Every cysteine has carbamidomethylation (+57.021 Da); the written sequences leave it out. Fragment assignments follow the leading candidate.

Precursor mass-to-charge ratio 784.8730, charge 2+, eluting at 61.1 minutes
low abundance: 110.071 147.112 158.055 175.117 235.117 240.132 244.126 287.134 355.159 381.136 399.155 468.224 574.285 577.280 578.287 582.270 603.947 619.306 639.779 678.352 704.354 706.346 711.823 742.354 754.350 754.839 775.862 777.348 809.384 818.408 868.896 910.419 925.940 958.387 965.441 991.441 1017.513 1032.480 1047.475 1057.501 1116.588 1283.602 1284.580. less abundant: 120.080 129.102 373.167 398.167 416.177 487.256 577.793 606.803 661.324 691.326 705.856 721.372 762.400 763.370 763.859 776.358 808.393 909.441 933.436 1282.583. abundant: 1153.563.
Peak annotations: 175.12 is y(1) +R, 487.26 is y(5), 574.29 is y(6) +S, 661.32 is y(7) +S, 808.39 is y(8) +F, 909.44 is y(9) +T, 1153.56 is y(11) +PF, 577.28 is y(11)(2+), 1282.58 is y(12) +E, 705.86 is y(13)(2+) +K, 287.13 is b(2) +(carb)-DK, 416.18 is b(3) +E, 398.17 is b(3)-H2O, 399.16 is b(3)-NH3, 775.86 is prec-H2O(2+), 776.36 is prec-NH3(2+), 120.08 is immonium F
Candidates, best first:
1. (carb)-DKEPFTFSSPASGR, near certain, 99%
PTMs: carbamylation on the N-terminus | Monoisotopic mass: 1567.7267 Da | Precursor mass error: +3.0 ppm | Explained intensity: 45% | Protein match: Transcription initiation factor TFIID subunit 2 (TAF2, Q6P1X5) | Location: 1177-1190 | Species: Homo sapiens | Measured neutral mass: 1567.731 Da

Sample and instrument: The sample material stems from Homo sapiens. Experimental condition: strain: U2OS; treatment: untreated; time: 0 h; extract: His10-SUMO-2 conjugate purification (denaturing). The proteins underwent trypsin digestion. Fragmented by HCD.